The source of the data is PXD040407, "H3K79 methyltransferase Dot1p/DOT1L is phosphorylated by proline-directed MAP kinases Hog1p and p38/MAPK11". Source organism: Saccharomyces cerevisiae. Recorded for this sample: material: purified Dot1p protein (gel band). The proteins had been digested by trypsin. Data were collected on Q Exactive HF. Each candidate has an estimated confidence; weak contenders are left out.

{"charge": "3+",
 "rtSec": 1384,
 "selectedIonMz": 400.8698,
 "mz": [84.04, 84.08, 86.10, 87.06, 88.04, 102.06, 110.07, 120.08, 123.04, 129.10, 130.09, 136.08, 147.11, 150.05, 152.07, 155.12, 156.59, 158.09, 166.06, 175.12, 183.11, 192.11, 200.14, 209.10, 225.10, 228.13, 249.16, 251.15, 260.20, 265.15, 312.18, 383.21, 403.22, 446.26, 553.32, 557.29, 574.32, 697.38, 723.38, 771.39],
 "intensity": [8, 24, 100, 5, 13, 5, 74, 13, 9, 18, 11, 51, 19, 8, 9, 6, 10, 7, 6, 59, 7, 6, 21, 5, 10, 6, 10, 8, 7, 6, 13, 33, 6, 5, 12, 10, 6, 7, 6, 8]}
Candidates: {"YLHSM(ox)GLAHR": 0.90}
PTMs: oxidation on M5
Chemical formula: C52H81N17O14S
Monoisotopic mass: 1199.5870 Da
Mass error: +0.5 ppm
Bond coverage: 4 of 9
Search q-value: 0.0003
Precursor neutral mass: 1199.588 Da
Order taken from the database: Y1-M5, G6-L7
What each peak is: [(86.10, "imm. L/I"), (110.07, "imm. H"), (136.08, "imm. Y"), (156.59, "y2^2"), (158.09, "y1-NH3"), (175.12, "y1"), (192.11, "y3^2"), (209.10, "internal AH"), (225.10, "internal HS"), (249.16, "a2"), (251.15, "internal LH"), (312.18, "y2"), (383.21, "y3"), (553.32, "y5")]